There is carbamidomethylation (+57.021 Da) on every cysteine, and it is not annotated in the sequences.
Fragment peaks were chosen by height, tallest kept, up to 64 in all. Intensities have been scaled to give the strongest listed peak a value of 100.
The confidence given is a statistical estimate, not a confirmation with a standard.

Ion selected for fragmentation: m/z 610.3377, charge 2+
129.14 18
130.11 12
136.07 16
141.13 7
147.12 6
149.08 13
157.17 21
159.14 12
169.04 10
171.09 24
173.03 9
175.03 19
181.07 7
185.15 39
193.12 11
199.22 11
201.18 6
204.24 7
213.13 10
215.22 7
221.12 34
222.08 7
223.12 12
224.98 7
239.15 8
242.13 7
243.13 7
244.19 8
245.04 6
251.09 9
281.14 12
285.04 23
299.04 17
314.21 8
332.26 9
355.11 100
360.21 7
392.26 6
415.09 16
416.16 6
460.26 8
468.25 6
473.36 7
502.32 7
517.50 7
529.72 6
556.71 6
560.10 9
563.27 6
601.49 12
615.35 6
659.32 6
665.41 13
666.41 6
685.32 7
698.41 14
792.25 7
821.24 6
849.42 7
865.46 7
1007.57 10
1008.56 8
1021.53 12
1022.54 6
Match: VSPATVYAVAGGK
Est. probability: 0.99
Other candidates: n/a
Elemental formula: C55H90N14O17; Mass error: +0.0 ppm; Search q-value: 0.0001; Source protein: Transcriptional regulator (MSMEG_1745, A0QT79); Species: Mycolicibacterium smegmatis
Peak assignments: b4 (355.11) | y1-18 (129.14) | imm(Y) (136.07) | y7 (665.41) | prec-18^2 (601.49) | a2 (159.14) | b2-18 (169.04) | y4 (332.26) | y4-18 (314.21) | y3-17 (244.19) | y9 (865.46) | y11^2 (517.50) | y2 (204.24) | y6 (502.32) | y7+i (666.41) | y1 (147.12)

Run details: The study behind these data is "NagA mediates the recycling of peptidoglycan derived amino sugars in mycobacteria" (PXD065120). Taxonomy: Mycolicibacterium smegmatis. The protease here was trypsin. MS/MS acquired on Orbitrap Fusion. Low-resolution MS/MS; allow 0.5 m/z on fragment masses.